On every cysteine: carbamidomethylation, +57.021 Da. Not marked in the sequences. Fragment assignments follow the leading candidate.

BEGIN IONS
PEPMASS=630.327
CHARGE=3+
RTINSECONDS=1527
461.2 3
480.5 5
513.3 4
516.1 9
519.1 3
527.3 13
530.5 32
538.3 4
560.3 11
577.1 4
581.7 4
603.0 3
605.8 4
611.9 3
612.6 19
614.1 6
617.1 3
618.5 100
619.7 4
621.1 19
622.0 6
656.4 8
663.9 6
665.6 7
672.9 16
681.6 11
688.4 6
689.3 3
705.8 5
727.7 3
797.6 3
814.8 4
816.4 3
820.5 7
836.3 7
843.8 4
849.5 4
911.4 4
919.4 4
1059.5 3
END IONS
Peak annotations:
m/z 527.3: y5
m/z 665.6: y14²⁺
m/z 461.2: b4
m/z 560.3: b5 +V
m/z 688.4: b7 +GA
m/z 816.4: b8 +Q
m/z 538.3: b11²⁺ +GSD
m/z 681.6: b14²⁺ +STV
m/z 672.9: b14-H2O²⁺
m/z 689.3: b7 isotope
Sequence: IAM[Oxidation]EVGAQGSDSTVPLVAK
Estimated confidence: fairly high
Other possibilities: none close
Modified residues: oxidation on M3
Chemical formula: C80H137N21O29S
Cleavages seen: 6 of 18
From protein: phosphoenolpyruvate--glycerone phosphotransferase (dhaL, A0A5D0WI64)
Observed mass: 1887.959 Da
Order taken from the database: I1-E4, G6-A7, G9-D11, S12-V14, P15-K19

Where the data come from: The study covers Acetobacterium wieringae and Anaerotignum neopropionicum DSM 3847. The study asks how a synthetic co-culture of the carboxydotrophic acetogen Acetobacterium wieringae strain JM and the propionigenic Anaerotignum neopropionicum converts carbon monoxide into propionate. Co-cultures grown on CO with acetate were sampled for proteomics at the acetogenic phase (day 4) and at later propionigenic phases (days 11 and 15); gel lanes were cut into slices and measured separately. Recorded for this sample: strain: Acetobacterium wieringae strain JM + Anaerotignum neopropionicum DSM 3847; material: cell pellet; treatment: carbon monoxide with 20 mM acetate; medium: basal medium with 1 mM formate, 0.1 g/L yeast extract, 20 mM acetate, CO/N2/CO2 (50:30:20) headspace; time: day 15; extract: SDS lysate, in-gel trypsin digest; fraction: gel slice 3. Peptides were produced with trypsin as the protease. The peptide ions were fragmented by CID; the mass spectrometer was LTQ Orbitrap. Fragment m/z values are accurate only to about 0.5.